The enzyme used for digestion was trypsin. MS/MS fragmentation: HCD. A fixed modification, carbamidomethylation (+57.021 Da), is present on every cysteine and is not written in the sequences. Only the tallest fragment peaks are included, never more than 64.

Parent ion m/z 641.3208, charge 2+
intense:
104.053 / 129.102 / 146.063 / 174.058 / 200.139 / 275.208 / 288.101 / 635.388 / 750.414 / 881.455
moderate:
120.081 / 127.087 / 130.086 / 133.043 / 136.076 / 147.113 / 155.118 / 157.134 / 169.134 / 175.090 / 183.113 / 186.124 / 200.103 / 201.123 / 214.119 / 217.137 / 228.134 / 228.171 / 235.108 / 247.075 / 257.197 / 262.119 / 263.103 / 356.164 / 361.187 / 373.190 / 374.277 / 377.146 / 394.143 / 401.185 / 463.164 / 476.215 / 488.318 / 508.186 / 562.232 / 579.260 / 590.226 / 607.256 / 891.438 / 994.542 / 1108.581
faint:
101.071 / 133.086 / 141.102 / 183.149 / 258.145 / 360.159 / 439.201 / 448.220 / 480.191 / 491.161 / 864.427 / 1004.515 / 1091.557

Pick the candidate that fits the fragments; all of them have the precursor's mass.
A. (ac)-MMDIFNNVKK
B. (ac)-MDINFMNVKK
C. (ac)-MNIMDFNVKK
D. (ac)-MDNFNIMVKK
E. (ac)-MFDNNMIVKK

Candidate C, (ac)-MNIMDFNVKK. b and y ions with a match: 6 for A, 6 for B, 12 for C, 5 for D and 5 for E.

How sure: high, 99%
Peaks accounted for: 104.05 = imm. M; 120.08 = imm. F; 129.10 = y1-H2O; 130.09 = y1-NH3; 146.06 = a1; 147.11 = y1; 174.06 = b1; 186.12 = int(NV-CO); 200.14 = int(NI-CO); 214.12 = int(NV); 228.13 = int(NI); 228.17 = int(VK); 235.11 = int(DF-CO); 247.08 = int(MD); 257.20 = y2-H2O; 262.12 = int(FN); 263.10 = int(DF); 275.21 = y2; 288.10 = b2; 360.16 = int(IMD); 361.19 = int(FNV); 373.19 = a3; 374.28 = y3; 377.15 = int(DFN); 394.14 = int(MDF); 401.19 = b3; 476.22 = int(DFNV); 488.32 = y4; 508.19 = int(MDFN); 635.39 = y5; 750.41 = y6; 864.43 = y7-NH3; 881.46 = y7; 994.54 = y8; 1091.56 = y9-NH3; 1108.58 = y9